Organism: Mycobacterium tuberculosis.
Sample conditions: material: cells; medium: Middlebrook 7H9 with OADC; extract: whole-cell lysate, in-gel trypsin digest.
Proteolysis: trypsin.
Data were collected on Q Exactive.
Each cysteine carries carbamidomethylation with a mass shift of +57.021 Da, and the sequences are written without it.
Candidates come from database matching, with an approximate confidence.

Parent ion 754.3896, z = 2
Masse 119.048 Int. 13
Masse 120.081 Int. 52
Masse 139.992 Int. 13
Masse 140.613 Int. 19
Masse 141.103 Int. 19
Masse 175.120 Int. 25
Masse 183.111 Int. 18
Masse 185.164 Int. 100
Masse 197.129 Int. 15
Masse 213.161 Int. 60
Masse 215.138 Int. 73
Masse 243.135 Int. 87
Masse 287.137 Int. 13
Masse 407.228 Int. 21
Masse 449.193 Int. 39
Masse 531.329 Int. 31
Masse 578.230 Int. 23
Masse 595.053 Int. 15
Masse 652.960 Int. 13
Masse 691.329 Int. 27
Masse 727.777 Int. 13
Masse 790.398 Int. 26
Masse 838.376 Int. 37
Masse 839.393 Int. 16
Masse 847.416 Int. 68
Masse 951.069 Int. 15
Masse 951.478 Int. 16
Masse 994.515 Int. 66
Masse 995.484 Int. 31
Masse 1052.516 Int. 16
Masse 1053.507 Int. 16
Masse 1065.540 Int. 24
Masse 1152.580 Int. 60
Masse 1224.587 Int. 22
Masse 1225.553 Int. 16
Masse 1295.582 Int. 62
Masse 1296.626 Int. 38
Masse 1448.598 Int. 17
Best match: ELLSAFGSGDIATAR
Estimated probability: 99%
Chemical formula: C65H106N18O23 | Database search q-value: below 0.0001 | Source protein: 4-hydroxy-tetrahydrodipicolinate synthase (dapA, P9WP25) | Protein's organism: Mycobacterium tuberculosis | Measured neutral mass: 1506.765 Da | Residues whose order the peaks leave open: E1-L2, S8-D10, I11-A14
Matched peaks: 120.081 [imm. F], 175.120 [y1], 215.138 [a2], 243.135 [b2], 531.329 [y5], 790.398 [y8], 847.416 [y9], 994.515 [y10], 1065.540 [y11], 1152.580 [y12]